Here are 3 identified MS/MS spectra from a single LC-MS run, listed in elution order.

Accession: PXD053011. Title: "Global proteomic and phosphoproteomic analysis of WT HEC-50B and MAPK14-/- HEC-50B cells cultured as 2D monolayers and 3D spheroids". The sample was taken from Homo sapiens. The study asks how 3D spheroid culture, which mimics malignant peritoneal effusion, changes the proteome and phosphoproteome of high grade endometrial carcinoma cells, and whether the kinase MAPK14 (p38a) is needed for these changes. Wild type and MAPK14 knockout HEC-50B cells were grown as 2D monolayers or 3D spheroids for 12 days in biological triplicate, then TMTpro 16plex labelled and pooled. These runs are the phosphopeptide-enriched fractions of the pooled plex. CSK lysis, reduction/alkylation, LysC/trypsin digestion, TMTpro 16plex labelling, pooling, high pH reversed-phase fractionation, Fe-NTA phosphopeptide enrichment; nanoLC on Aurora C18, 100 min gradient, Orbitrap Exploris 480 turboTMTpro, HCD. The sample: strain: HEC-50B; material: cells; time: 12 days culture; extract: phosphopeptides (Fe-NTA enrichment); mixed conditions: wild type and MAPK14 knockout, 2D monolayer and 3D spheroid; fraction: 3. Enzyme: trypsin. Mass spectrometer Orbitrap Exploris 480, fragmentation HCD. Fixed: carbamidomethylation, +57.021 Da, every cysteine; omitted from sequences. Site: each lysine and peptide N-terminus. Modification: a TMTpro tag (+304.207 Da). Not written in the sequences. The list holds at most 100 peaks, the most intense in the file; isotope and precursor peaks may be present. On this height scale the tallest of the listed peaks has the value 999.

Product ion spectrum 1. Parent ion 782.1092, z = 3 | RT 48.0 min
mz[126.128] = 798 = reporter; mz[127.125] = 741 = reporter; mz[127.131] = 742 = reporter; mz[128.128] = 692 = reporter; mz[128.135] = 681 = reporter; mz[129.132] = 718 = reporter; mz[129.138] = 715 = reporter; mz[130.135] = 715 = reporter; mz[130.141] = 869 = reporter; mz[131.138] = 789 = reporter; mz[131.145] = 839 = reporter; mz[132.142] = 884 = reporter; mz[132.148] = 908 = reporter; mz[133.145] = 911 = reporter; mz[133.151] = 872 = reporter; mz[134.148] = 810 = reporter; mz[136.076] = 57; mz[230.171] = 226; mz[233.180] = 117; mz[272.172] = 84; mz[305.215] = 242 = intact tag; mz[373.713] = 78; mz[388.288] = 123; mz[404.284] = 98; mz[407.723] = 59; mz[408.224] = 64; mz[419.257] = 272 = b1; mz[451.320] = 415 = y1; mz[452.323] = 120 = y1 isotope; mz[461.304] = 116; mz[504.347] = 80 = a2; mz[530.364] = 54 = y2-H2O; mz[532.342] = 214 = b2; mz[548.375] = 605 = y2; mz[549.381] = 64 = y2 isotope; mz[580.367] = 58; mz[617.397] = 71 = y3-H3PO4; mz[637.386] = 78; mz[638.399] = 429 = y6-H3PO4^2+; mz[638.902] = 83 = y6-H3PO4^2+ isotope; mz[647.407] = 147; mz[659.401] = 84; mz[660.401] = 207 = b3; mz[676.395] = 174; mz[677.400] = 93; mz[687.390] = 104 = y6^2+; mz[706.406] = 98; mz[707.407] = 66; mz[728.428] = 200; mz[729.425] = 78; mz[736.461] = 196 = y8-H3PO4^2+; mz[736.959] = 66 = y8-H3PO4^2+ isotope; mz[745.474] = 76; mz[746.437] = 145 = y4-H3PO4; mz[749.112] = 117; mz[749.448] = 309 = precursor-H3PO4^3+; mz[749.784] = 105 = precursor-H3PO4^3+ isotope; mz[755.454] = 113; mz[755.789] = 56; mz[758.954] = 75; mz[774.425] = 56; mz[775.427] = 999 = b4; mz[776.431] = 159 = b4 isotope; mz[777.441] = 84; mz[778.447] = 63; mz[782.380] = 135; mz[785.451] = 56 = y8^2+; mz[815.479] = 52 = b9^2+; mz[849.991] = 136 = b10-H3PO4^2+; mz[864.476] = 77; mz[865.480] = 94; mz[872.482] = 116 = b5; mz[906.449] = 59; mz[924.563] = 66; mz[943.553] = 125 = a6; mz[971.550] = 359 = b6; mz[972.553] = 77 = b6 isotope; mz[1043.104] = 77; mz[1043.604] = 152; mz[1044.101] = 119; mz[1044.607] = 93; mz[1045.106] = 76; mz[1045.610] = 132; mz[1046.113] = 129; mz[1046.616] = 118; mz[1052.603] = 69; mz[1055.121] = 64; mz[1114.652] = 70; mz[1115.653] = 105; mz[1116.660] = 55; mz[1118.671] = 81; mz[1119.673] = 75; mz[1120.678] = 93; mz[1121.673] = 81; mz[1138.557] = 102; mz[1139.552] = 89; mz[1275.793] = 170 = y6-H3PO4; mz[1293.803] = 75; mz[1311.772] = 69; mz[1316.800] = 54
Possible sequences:
1. NLQDPVPKES(ph)PK - 99%
Formula: C83[13C]21H174N19[15N]6O32P | From protein: Centromere-associated protein E (CENPE, Q02224)

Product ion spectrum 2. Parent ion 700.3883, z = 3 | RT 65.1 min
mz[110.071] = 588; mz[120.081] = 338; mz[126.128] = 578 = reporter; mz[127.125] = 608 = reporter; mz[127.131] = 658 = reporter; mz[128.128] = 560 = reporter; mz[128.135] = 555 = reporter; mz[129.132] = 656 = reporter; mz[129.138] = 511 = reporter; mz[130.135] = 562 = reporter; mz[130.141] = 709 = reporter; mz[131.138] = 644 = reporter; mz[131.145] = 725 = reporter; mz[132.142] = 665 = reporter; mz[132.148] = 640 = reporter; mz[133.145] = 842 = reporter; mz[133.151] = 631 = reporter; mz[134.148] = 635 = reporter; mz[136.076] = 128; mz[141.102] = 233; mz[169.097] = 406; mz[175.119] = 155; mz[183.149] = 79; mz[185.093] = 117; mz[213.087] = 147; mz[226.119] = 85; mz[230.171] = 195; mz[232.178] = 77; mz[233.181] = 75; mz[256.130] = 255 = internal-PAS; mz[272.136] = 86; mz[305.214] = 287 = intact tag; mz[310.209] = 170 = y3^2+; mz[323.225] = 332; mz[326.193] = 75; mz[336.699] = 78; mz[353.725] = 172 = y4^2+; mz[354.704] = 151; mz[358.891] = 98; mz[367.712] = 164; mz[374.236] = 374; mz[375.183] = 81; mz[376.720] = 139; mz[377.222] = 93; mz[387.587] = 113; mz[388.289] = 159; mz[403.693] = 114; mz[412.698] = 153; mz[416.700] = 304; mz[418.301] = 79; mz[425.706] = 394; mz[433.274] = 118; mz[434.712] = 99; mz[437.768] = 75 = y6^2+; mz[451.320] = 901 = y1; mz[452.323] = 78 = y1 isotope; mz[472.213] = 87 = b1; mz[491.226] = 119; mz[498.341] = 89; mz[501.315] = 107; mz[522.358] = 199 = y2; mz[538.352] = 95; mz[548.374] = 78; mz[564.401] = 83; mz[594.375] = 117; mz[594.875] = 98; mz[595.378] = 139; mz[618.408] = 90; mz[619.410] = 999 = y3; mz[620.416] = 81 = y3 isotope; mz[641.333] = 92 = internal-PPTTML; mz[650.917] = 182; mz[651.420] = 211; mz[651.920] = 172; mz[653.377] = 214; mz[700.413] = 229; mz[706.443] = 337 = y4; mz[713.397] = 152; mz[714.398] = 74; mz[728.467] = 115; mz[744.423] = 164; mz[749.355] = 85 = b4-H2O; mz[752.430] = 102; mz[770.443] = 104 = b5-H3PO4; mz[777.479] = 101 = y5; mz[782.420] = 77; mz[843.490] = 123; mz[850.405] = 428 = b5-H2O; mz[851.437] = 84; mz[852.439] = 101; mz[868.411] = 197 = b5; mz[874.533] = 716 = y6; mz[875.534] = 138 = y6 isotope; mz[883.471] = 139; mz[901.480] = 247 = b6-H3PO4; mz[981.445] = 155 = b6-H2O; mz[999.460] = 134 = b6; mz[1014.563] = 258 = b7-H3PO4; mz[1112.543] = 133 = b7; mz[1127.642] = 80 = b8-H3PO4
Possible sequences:
1. S(ph)PPTTMLLPASPAK - 99%
Formula: C79[13C]14H158N17[15N]4O28PS | From protein: HMG domain-containing protein 4 (HMGXB4, Q9UGU5)

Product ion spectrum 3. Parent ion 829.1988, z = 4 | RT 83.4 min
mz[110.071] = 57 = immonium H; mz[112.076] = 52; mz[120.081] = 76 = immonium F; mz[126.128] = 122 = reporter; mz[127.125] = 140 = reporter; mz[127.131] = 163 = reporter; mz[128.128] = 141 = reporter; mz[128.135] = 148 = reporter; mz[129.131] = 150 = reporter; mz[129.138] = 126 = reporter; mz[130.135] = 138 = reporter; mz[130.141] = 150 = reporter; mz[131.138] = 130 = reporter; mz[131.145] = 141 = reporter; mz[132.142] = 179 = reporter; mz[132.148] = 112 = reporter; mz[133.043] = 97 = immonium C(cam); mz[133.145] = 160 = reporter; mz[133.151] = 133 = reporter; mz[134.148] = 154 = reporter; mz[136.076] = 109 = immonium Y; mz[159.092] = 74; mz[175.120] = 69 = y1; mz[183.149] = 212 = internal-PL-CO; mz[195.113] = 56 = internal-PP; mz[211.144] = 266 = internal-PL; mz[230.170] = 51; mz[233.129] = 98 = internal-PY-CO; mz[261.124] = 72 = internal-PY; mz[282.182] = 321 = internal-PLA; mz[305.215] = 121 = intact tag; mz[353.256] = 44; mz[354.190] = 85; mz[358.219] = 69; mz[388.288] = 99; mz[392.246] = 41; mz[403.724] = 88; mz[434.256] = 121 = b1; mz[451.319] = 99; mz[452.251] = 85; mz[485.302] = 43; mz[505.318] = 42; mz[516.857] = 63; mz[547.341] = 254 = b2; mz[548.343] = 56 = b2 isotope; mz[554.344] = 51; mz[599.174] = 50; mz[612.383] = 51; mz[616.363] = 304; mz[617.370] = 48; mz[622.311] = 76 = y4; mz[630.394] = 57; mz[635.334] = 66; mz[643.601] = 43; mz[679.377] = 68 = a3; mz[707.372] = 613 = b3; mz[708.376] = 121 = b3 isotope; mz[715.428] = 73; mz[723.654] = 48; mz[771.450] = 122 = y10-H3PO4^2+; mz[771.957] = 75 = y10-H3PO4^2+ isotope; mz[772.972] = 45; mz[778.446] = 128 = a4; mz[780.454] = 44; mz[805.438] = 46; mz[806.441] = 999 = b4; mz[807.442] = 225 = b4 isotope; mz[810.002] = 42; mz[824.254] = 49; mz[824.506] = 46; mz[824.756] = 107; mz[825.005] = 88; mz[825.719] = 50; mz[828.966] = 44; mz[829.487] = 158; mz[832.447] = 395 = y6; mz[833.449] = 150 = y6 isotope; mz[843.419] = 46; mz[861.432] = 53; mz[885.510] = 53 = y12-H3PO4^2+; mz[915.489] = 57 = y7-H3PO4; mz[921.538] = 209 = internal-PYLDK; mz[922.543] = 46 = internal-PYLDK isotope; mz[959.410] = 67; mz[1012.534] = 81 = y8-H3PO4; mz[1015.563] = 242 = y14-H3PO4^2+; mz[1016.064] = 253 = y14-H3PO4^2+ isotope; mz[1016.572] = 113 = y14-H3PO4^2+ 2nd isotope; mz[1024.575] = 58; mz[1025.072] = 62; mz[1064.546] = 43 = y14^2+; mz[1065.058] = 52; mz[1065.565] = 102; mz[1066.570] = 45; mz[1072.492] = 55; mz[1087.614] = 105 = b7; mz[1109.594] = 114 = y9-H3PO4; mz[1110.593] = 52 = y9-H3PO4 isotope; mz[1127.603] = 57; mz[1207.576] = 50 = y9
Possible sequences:
1. ELCVPLAVPYLDKPPT(ph)PLHFYR - 99%
Formula: C141[13C]14H240N31[15N]4O40PS